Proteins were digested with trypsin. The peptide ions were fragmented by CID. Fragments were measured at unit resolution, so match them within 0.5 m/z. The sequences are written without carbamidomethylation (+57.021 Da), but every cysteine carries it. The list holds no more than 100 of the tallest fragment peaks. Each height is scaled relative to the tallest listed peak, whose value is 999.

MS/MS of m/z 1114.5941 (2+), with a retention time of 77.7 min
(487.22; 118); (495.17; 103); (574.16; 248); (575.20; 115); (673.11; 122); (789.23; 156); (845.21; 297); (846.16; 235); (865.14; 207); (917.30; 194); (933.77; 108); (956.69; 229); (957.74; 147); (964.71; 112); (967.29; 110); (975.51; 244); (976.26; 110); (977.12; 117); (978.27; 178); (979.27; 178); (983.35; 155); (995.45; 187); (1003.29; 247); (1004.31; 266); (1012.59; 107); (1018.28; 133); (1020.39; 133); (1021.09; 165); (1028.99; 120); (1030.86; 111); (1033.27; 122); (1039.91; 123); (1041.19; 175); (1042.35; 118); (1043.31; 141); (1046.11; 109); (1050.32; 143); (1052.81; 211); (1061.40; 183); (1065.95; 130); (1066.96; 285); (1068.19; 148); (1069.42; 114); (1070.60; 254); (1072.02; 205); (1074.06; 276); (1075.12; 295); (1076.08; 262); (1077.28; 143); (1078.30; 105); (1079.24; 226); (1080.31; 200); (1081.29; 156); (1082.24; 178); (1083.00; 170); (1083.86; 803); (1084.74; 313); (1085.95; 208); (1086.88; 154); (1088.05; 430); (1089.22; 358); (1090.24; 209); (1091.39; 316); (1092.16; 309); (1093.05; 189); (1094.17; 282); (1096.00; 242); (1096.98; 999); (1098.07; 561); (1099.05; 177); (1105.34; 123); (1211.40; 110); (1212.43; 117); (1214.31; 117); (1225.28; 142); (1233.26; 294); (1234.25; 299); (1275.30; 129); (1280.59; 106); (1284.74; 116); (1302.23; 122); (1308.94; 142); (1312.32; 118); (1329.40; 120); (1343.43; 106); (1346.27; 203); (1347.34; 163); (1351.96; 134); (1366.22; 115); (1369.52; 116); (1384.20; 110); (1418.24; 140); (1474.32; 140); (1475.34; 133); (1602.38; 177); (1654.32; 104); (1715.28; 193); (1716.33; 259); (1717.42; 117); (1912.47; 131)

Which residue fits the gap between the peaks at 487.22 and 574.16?
Observed 86.94, residue mass 87.03, matched to serine (S).

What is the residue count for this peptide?
It has 22 residues.

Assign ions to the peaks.
y5 487.22 | b5-H2O 495.17 | y6 574.16 | y6 iso1 575.20 | y7 673.11 | y9 845.21 | b8-NH3 865.14 | a9 967.29 | b9-NH3 978.27 | b9 995.45 | y11 1003.29 | precursor-H2O++ 1105.34 | b11 1225.28 | y13 1233.26 | b12 1312.32 | y14-NH3 1329.40

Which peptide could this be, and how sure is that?
LANTILQQLDDSAGDVSGLAVK (secure, 99%)

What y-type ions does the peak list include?
y5, y6, y7, y9, y11 and y13.

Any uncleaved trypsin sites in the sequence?
The peptide contains none.

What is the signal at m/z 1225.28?
You are looking at b11 at m/z 1225.28, which corresponds to the first 11 residues (LANTILQQLDD), charge 1+.

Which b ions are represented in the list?
b9, b11 and b12.